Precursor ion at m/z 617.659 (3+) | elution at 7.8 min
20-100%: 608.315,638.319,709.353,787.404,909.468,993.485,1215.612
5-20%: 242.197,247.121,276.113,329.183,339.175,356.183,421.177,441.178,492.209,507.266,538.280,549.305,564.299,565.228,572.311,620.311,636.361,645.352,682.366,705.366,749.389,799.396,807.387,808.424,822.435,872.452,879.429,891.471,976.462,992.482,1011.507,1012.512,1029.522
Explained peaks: 638.319 y5, 709.353 y6 +A, 822.435 y7 +L, 909.468 y8 +S, 1029.522 b11, 329.183 y3-NH3, 1011.507 b11-H2O, 492.209 internal AEYQ
First choice: LESIKEGGGASLAEYQAK
Assignment confidence: tentative, 60%
Could also be: something unlisted (tentative, 40%)
Measured neutral mass: 1849.955 Da

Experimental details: The peptides come from proteins digested with trypsin.